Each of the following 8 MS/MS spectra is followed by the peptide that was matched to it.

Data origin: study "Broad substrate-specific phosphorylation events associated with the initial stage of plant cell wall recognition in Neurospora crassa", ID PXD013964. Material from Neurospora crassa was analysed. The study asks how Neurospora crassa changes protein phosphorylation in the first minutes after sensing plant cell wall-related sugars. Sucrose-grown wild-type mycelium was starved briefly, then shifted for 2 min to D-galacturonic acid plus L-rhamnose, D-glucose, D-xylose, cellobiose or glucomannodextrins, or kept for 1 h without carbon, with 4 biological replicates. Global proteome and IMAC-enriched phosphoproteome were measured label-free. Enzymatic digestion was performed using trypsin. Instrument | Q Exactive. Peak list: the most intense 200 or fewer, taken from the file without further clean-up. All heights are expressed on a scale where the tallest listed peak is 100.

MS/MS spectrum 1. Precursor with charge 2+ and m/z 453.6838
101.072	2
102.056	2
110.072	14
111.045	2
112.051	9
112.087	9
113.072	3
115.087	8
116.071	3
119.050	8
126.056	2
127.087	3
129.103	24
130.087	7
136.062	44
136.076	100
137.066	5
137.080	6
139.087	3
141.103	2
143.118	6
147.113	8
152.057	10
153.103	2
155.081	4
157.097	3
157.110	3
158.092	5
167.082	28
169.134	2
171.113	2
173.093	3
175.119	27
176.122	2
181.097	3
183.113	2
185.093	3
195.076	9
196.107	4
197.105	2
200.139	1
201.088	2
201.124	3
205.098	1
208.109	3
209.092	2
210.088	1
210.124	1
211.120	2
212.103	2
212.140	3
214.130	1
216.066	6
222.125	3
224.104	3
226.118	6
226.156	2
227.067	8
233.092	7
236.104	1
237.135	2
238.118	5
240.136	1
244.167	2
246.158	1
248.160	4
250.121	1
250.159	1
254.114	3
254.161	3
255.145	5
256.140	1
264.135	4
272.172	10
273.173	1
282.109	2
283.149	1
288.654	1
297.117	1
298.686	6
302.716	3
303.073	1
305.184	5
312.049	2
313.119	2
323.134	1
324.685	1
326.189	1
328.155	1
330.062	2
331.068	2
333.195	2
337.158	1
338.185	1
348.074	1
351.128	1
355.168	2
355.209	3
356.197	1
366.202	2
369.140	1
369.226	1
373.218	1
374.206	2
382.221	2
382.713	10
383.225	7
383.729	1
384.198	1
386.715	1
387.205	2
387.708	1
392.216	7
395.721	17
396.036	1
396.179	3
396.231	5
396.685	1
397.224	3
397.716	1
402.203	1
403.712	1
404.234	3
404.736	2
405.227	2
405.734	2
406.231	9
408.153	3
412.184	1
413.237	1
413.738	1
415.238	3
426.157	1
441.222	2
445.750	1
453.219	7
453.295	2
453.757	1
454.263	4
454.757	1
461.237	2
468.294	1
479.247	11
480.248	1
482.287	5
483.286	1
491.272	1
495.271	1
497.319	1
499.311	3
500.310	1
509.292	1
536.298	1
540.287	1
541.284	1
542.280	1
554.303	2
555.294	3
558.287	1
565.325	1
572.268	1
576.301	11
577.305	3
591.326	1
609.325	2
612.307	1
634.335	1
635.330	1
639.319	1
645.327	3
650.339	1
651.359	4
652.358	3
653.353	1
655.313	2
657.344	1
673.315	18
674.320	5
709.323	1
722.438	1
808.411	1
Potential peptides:
#1 YS(ph)PSSGTK: 99%
Modifications: phosphorylation on S2; Formula: C35H56N9O17P; Monoisotopic mass: 905.3532 Da; Explained intensity: 28%; Protein's organism: Neurospora crassa
Identified fragments:
- 147.11: y1
- 248.16: y2
- 305.18: y3
- 392.22: y4
- 479.25: y5
- 576.30: y6
- 288.65: y6++
- 331.07: b2
- 129.10: y1-H2O
- 130.09: y1-NH3
- 374.21: y4-H2O
- 461.24: y5-H2O
- 558.29: y6-H2O
- 645.33: y7-H3PO4
- 233.09: b2-H3PO4
- 303.07: a2
- 136.08: imm Y
- 137.08: imm Y M+1
- 480.25: y5 M+1
- 577.31: y6 M+1

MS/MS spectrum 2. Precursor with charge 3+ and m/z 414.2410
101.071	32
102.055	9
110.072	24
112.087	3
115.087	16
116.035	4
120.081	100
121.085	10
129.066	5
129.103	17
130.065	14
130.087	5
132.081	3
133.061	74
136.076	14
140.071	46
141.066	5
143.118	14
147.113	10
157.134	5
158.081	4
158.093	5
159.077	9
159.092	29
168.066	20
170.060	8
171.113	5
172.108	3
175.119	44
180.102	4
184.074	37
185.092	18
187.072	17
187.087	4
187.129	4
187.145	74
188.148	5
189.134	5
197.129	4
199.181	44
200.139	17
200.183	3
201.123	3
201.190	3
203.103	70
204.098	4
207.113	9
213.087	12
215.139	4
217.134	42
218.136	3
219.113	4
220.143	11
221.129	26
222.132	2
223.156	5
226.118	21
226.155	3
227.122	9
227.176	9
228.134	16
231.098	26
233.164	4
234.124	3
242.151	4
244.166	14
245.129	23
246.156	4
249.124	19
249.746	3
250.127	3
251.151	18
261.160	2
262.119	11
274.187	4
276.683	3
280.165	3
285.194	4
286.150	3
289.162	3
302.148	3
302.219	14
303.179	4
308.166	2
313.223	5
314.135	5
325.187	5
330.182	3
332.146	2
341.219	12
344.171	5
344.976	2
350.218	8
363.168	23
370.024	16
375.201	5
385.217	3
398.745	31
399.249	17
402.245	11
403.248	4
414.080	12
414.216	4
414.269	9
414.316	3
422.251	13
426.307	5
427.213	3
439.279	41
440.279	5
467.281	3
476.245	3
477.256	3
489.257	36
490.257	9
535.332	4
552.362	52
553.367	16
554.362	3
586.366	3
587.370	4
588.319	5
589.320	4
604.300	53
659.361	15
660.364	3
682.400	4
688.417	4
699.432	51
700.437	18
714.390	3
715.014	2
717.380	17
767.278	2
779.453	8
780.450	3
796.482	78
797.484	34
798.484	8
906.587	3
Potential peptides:
#1 LGLGLQAVWQR: 90%
Modifications: none; Formula: C57H93N17O14; Monoisotopic mass: 1239.7088 Da; Explained intensity: 13%; Protein's organism: Neurospora crassa
Identified fragments:
- 175.12: y1
- 303.18: y2
- 489.26: y3
- 245.13: y3++
- 588.32: y4
- 659.36: y5
- 330.18: y5++
- 171.11: b2
- 341.22: b4
- 158.09: y1-NH3
- 286.15: y2-NH3
- 143.12: a2
- 313.22: a4
- 101.07: imm Q
- 112.09: imm R-NH3
- 159.09: imm W
- 490.26: y3 M+1
- 589.32: y4 M+1
- 660.36: y5 M+1

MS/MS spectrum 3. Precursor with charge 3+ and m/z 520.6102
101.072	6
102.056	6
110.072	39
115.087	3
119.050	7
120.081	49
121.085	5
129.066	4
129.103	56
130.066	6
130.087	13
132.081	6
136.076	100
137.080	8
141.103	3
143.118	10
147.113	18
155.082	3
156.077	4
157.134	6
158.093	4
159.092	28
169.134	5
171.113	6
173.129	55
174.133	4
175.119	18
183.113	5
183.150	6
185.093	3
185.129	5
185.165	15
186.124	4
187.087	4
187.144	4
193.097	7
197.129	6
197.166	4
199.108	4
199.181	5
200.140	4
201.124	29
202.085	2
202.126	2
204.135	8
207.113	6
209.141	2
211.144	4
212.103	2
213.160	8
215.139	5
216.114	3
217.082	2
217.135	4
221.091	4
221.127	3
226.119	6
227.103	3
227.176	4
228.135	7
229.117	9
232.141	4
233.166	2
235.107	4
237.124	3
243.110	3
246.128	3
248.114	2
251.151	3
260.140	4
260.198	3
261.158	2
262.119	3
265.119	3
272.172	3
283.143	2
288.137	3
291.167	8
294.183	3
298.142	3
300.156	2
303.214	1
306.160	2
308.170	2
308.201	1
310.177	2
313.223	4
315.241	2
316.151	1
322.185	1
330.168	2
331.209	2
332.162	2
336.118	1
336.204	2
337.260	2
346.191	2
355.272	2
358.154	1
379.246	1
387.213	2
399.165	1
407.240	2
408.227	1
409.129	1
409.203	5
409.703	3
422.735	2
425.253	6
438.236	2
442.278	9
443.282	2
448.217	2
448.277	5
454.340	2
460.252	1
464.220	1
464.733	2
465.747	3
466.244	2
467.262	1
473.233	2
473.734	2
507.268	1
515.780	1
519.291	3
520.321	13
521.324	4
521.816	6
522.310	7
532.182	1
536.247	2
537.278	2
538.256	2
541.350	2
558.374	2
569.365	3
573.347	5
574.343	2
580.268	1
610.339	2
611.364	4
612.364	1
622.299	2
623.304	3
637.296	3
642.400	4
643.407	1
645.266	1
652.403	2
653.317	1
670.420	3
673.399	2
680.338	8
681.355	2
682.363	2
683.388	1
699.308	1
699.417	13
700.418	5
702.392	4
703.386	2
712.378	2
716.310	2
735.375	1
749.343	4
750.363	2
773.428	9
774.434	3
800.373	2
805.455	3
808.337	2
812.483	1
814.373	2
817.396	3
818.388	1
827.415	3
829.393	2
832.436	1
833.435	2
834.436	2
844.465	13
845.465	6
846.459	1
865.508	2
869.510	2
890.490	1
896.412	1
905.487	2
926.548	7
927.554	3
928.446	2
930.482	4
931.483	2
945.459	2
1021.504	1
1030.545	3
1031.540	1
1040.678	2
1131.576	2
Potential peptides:
#1 SLVETWAAENKVGR: 99%
Modifications: none; Formula: C68H110N20O22; Monoisotopic mass: 1558.8104 Da; Explained intensity: 21%; Protein's organism: Neurospora crassa
Identified fragments:
- 175.12: y1
- 232.14: y2
- 331.21: y3
- 573.35: y5
- 702.39: y6
- 773.43: y7
- 844.47: y8
- 422.74: y8++
- 1030.55: y9
- 515.78: y9++
- 201.12: b2
- 158.09: y1-NH3
- 442.28: y4-NH3
- 507.27: y9-NH3++
- 183.11: b2-H2O
- 173.13: a2
- 330.17: internal-VET
- 102.06: imm E
- 159.09: imm W
- 174.13: a2 M+1
- 202.13: b2 M+1
- 443.28: y4-NH3 M+1
- 774.43: y7 M+1
- 845.47: y8 M+1
- 1031.54: y9 M+1

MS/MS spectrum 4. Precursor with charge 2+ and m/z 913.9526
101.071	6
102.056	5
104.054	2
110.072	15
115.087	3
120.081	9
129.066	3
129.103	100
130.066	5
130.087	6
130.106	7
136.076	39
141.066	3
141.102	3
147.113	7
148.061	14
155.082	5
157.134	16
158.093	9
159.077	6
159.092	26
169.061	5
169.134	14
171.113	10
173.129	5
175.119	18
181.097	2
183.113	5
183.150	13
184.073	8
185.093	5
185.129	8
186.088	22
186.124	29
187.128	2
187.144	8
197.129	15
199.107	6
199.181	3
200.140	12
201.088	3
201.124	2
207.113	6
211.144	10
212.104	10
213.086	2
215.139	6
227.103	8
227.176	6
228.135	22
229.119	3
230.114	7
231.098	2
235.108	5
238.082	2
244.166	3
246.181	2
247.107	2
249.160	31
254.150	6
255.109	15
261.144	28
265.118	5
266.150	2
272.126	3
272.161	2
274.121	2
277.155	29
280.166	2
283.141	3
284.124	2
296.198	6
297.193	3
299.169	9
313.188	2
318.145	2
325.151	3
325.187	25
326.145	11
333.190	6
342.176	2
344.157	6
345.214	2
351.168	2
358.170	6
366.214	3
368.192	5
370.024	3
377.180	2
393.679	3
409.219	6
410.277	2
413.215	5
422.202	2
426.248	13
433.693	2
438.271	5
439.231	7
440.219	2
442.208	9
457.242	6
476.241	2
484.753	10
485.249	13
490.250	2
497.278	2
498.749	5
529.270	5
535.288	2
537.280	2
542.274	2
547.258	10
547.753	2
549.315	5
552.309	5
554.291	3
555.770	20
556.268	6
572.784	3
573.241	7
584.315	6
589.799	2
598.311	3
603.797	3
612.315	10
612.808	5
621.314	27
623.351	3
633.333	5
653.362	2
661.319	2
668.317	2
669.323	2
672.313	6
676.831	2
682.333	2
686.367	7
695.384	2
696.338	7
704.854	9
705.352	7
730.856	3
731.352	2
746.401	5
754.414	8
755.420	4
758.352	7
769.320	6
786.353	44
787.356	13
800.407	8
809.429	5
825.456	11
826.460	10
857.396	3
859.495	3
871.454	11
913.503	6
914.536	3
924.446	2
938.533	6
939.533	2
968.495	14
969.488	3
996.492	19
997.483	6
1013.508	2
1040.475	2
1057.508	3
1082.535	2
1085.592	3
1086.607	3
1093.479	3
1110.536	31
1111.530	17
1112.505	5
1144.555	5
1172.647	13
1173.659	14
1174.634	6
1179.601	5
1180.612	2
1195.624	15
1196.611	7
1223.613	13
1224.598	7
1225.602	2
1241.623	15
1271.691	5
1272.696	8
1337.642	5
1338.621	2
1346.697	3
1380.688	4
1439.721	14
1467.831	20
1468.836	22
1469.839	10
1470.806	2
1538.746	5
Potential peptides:
#1 WDDRVNPLNINASAIE: 99%
Modifications: none; Formula: C79H123N23O27; Monoisotopic mass: 1825.8959 Da; Explained intensity: 28%; Protein's organism: Neurospora crassa
Identified fragments:
- 148.06: y1
- 261.14: y2
- 490.25: y5
- 573.24: b4
- 672.31: b5
- 786.35: b6
- 996.49: b8
- 498.75: b8++
- 1110.54: b9
- 555.77: b9++
- 1223.61: b10
- 612.32: b10++
- 704.85: b12++
- 769.32: b6-NH3
- 547.26: b9-NH3++
- 603.80: b10-NH3++
- 696.34: b12-NH3++
- 274.12: a2
- 968.50: a8
- 1082.54: a9
- 1195.62: a10
- 212.10: internal-ASA-H2O
- 230.11: internal-ASA
- 254.15: internal-SAI-H2O
- 272.16: internal-SAI
- 325.19: internal-NPL
- 342.18: internal-NIN
- 344.16: internal-NASA
- 413.22: internal-NINA
- 438.27: internal-PLNI
- 439.23: internal-NPLN
- 485.25: internal-DRVN
- 623.35: internal-PLNINA
- 102.06: imm E
- 159.09: imm W
- 556.27: b9++ M+1
- 705.35: b12++ M+1
- 787.36: b6 M+1
- 1111.53: b9 M+1

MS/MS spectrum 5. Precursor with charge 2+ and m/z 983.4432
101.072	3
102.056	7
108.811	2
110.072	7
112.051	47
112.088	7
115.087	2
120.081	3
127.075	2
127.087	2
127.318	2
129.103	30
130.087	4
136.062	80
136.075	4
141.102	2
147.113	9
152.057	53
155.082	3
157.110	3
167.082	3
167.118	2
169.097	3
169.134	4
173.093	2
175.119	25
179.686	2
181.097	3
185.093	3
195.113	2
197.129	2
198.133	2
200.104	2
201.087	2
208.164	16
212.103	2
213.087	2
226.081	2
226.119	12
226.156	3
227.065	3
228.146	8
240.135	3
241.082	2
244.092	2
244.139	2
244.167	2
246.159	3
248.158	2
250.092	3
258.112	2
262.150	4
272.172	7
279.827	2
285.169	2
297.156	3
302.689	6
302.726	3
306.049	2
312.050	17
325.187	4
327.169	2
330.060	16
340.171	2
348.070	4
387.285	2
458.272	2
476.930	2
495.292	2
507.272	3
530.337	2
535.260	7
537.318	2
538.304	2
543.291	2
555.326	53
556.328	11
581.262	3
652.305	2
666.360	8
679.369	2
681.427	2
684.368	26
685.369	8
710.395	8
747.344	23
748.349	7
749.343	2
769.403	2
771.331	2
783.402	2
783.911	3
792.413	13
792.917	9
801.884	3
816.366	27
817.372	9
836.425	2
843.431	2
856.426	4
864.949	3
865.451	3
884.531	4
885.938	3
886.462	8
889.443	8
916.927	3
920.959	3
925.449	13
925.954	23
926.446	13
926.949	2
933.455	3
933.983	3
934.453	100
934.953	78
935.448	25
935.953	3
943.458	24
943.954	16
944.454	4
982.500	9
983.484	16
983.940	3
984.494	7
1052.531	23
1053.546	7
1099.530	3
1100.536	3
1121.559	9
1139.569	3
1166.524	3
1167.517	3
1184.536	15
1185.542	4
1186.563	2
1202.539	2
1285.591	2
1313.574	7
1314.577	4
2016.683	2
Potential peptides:
#1 RAGYSPDS(ph)PVGDEPPVSR: 99%
Modifications: phosphorylation on S8; Formula: C80H125N24O32P; Monoisotopic mass: 1964.8629 Da; Explained intensity: 43%; Protein's organism: Neurospora crassa
Identified fragments:
- 175.12: y1
- 262.15: y2
- 458.27: y4
- 555.33: y5
- 684.37: y6
- 856.43: y8
- 1052.53: y10
- 228.15: b2
- 285.17: b3
- 535.26: b5
- 747.34: b7
- 157.11: y1-H2O
- 244.14: y2-H2O
- 537.32: y5-H2O
- 538.30: y5-NH3
- 666.36: y6-H2O
- 1121.56: y11-H3PO4
- 816.37: b8-H3PO4
- 1184.54: b12-H3PO4
- 1313.57: b13-H3PO4
- 934.45: precursor-H3PO4++
- 102.06: imm E
- 112.09: imm R-NH3
- 136.08: imm Y
- 556.33: y5 M+1
- 685.37: y6 M+1
- 748.35: b7 M+1
- 817.37: b8-H3PO4 M+1
- 934.95: precursor-H3PO4++ M+1
- 935.45: precursor-H3PO4++ M+2
- 935.95: precursor-H3PO4++ M+3
- 1185.54: b12-H3PO4 M+1
- 1314.58: b13-H3PO4 M+1

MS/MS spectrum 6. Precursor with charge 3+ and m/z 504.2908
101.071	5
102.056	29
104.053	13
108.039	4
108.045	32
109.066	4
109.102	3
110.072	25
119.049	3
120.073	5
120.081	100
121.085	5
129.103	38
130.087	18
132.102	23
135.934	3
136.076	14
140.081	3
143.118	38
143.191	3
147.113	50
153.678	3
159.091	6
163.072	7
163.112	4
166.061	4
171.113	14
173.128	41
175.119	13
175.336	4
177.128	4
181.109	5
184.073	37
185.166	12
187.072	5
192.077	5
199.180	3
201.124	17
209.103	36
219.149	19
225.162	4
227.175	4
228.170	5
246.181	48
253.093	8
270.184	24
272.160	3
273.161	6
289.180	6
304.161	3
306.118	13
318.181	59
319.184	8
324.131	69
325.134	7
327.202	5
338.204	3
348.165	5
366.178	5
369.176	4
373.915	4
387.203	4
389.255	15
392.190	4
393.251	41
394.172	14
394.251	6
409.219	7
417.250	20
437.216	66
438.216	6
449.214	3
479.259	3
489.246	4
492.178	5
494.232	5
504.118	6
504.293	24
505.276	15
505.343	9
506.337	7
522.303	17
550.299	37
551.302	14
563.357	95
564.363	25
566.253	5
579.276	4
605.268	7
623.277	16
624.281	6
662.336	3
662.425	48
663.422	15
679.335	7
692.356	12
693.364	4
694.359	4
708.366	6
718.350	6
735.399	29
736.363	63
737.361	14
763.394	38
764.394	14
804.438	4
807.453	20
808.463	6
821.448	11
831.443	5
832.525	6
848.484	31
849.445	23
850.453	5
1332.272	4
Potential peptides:
#1 AHDLLEGLVGIFVK: 99%
Modifications: none; Formula: C71H115N17O19; Monoisotopic mass: 1509.8555 Da; Explained intensity: 65%; Protein's organism: Neurospora crassa
Identified fragments:
- 147.11: y1
- 246.18: y2
- 393.25: y3
- 506.34: y4
- 563.36: y5
- 662.43: y6
- 832.53: y8
- 209.10: b2
- 324.13: b3
- 437.22: b4
- 550.30: b5
- 679.34: b6
- 736.36: b7
- 849.45: b8
- 129.10: y1-H2O
- 130.09: y1-NH3
- 228.17: y2-H2O
- 306.12: b3-H2O
- 718.35: b7-H2O
- 831.44: b8-H2O
- 181.11: a2
- 409.22: a4
- 522.30: a5
- 708.37: a7
- 821.45: a8
- 504.29: precursor+++
- 143.12: internal-GL-CO
- 171.11: internal-GL
- 187.07: internal-EG
- 199.18: internal-LL-CO
- 227.18: internal-LL
- 253.09: internal-HD
- 270.18: internal-GLV
- 318.18: internal-GIF
- 327.20: internal-GLVG
- 366.18: internal-HDL
- 417.25: internal-VGIF
- 479.26: internal-HDLL
- 102.06: imm E
- 110.07: imm H
- 120.08: imm F
- 121.09: imm F M+1
- 319.18: internal-GIF M+1
- 325.13: b3 M+1
- 394.25: y3 M+1
- 438.22: b4 M+1
- 551.30: b5 M+1
- 564.36: y5 M+1
- 737.36: b7 M+1
- 850.45: b8 M+1

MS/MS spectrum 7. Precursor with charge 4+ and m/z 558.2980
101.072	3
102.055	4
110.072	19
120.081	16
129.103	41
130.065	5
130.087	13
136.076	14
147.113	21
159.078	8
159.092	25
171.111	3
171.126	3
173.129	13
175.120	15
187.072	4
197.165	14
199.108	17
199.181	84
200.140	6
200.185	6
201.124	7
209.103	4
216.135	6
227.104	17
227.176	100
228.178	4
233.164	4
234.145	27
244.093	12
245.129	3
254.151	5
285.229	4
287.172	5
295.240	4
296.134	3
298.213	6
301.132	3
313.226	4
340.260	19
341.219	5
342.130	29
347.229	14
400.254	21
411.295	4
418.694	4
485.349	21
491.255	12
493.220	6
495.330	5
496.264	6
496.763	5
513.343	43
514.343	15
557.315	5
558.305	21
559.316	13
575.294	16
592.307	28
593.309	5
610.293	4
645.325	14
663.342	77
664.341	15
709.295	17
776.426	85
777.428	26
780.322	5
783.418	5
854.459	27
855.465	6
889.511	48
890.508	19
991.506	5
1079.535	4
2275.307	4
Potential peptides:
#1 KASLLPEDAGVASHASSYVLSK: 99%
Modifications: none; Formula: C98H160N26O33; Monoisotopic mass: 2229.1641 Da; Explained intensity: 30%; Protein's organism: Neurospora crassa
Identified fragments:
- 147.11: y1
- 234.15: y2
- 347.23: y3
- 783.42: y7
- 991.51: y9
- 496.26: y9++
- 575.29: y11++
- 200.14: b2
- 287.17: b3
- 400.25: b4
- 513.34: b5
- 854.46: b8
- 129.10: y1-H2O
- 130.09: y1-NH3
- 216.14: y2-H2O
- 495.33: b5-H2O
- 244.09: internal-DAG
- 296.13: internal-ASH
- 342.13: internal-PED
- 102.06: imm E
- 110.07: imm H
- 136.08: imm Y
- 496.76: y9++ M+1
- 514.34: b5 M+1
- 855.47: b8 M+1

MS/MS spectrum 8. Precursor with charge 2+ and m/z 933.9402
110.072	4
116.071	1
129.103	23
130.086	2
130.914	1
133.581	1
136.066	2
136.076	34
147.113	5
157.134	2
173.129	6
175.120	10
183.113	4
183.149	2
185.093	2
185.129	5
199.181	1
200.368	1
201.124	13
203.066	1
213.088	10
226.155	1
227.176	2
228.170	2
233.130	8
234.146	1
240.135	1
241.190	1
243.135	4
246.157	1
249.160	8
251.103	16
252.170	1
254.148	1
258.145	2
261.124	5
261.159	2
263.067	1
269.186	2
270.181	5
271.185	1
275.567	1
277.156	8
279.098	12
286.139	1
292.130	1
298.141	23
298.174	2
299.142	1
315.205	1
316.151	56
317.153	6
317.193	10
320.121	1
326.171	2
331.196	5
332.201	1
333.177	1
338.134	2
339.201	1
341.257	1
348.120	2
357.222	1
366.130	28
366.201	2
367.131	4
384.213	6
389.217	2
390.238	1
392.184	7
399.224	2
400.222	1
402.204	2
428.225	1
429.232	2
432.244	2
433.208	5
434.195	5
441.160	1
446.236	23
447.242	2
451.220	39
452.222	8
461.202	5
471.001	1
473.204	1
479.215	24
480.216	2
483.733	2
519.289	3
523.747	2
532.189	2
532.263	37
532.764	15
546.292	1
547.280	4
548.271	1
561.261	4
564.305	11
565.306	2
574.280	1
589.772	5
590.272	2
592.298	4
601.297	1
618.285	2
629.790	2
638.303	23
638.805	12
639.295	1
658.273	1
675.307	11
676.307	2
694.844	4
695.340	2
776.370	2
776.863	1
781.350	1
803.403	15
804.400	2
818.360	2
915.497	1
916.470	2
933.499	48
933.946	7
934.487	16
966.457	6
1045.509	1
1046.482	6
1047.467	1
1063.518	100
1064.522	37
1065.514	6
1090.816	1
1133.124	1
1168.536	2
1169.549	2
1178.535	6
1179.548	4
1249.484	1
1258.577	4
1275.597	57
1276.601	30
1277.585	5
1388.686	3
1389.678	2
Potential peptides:
#1 LSDYLPDPYKNDEAAR: 90%
Modifications: none; Formula: C82H123N21O29; Monoisotopic mass: 1865.8796 Da; Explained intensity: 78%; Protein's organism: Neurospora crassa
Identified fragments:
- 175.12: y1
- 246.16: y2
- 317.19: y3
- 446.24: y4
- 561.26: y5
- 675.31: y6
- 803.40: y7
- 966.46: y8
- 483.73: y8++
- 1063.52: y9
- 532.26: y9++
- 1178.54: y10
- 589.77: y10++
- 1275.60: y11
- 638.30: y11++
- 1388.69: y12
- 694.84: y12++
- 776.37: y13++
- 201.12: b2
- 316.15: b3
- 479.22: b4
- 592.30: b5
- 428.23: y4-H2O
- 658.27: y6-NH3
- 1045.51: y9-H2O
- 523.75: y9-NH3++
- 1258.58: y11-NH3
- 629.79: y11-NH3++
- 183.11: b2-H2O
- 298.14: b3-H2O
- 461.20: b4-H2O
- 574.28: b5-H2O
- 1046.48: b9-H2O
- 173.13: a2
- 451.22: a4
- 564.31: a5
- 933.95: precursor++
- 185.09: internal-PD-CO
- 203.07: internal-SD
- 213.09: internal-PD
- 233.13: internal-PY-CO
- 249.16: internal-YL-CO
- 251.10: internal-DY-CO
- 261.12: internal-PY
- 277.16: internal-YL
- 279.10: internal-DY
- 326.17: internal-LPD
- 348.12: internal-SDY-H2O
- 366.13: internal-SDY
- 389.22: internal-PYK
- 392.18: internal-DYL
- 473.20: internal-PDPY
- 601.30: internal-PDPYK
- 618.29: internal-PYKND
- 136.08: imm Y
- 299.14: b3-H2O M+1
- 317.15: b3 M+1
- 367.13: internal-SDY M+1
- 447.24: y4 M+1
- 452.22: a4 M+1
- 480.22: b4 M+1
- 532.76: y9++ M+1
- 565.31: a5 M+1
- 590.27: y10++ M+1
- 638.81: y11++ M+1
- 676.31: y6 M+1
- 695.34: y12++ M+1
- 804.40: y7 M+1
- 1064.52: y9 M+1
- 1179.55: y10 M+1
- 1276.60: y11 M+1
- 1389.68: y12 M+1